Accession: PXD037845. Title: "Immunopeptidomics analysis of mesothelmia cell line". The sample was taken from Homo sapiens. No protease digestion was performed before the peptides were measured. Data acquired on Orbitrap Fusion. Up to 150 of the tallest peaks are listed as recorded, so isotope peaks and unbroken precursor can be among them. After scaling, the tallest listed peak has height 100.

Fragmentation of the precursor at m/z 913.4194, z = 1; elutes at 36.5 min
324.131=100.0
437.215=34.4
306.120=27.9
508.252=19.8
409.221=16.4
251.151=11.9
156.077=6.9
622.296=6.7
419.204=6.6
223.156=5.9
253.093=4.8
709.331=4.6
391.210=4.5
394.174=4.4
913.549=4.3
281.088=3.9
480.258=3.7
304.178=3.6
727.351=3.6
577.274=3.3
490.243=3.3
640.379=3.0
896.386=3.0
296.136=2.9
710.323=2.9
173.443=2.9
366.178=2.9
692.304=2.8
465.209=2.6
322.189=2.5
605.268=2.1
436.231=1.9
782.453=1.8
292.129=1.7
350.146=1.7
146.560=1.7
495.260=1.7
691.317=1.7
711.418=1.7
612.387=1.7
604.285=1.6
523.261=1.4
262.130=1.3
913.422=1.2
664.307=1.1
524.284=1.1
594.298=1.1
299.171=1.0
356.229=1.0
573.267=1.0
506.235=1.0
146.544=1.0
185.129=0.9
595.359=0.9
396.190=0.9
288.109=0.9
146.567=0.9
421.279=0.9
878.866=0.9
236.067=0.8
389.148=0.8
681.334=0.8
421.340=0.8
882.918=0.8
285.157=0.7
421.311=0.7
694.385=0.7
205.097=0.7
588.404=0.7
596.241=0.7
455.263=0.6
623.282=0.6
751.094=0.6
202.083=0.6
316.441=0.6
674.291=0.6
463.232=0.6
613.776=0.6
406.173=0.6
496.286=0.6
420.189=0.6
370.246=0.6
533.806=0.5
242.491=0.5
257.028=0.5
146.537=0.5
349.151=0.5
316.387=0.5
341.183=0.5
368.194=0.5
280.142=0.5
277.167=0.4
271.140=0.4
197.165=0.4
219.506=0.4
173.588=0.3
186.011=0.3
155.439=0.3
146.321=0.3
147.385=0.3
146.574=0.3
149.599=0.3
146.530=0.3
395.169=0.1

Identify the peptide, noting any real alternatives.
  ADHLANSW (99%)

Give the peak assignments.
{"185.129": "internal-LA", "202.083": "internal-NS", "205.097": "y1", "223.156": "internal-HL-CO", "251.151": "internal-HL", "253.093": "internal-DH", "292.129": "y2", "296.136": "a3", "299.171": "internal-LAN", "322.189": "internal-HLA", "324.131": "b3", "366.178": "internal-DHL", "406.173": "y3", "409.221": "a4", "419.204": "b4-H2O", "436.231": "internal-HLAN", "437.215": "b4", "480.258": "a5", "490.243": "b5-H2O", "508.252": "b5", "573.267": "y5-NH3", "594.298": "a6", "604.285": "b6-H2O", "605.268": "b6-NH3", "622.296": "b6", "681.334": "a7", "691.317": "b7-H2O", "692.304": "b7-NH3", "709.331": "b7", "710.323": "y6-NH3", "727.351": "y6", "896.386": "precursor-NH3", "913.422": "precursor"}

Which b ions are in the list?
b3, b4, b5, b6 and b7.

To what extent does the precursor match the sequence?
The calculated value is m/z 913.4163, and the resulting error is +3.4 ppm.

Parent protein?
Mediator of RNA polymerase II transcription subunit 16 (MED16, Q9Y2X0), residues 111 to 118.